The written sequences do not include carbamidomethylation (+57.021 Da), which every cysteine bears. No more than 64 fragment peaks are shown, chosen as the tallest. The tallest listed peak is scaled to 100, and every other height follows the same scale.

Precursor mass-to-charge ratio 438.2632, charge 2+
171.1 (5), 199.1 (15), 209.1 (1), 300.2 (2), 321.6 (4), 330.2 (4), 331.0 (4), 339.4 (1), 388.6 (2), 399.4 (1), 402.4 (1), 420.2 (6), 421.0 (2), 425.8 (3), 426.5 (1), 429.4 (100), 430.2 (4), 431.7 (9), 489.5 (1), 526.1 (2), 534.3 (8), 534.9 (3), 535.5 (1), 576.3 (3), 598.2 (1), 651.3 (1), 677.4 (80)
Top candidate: VVTSTGALK, 0.99
Modifications: none; Monoisotopic mass: 874.5124 Da; Mass error: -0.6 ppm; Share of listed intensity explained: 78%; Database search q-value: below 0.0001
Marked peaks: a2 (171.1), b2 (199.1), y7-H2O(2+) (330.2), prec-H2O(2+) (429.4), y6 (576.3), y7 (677.4)

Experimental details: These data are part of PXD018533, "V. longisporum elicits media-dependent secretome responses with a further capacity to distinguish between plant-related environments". The biological material was derived from Verticillium longisporum. The study compares the secreted proteins (exoproteome) of the vascular plant pathogen Verticillium longisporum grown in different media, including non-plant media, pectin-rich simulated xylem medium and xylem sap extracted from Brassica napus. Pre-grown mycelium was shifted into each medium for four days, and supernatant proteins were analysed by gel-based label-free LC-MS/MS. Proteins were digested with trypsin. How were the spectra acquired? On LTQ Orbitrap Velos, using CID. Fragment m/z values are accurate only to about 0.5.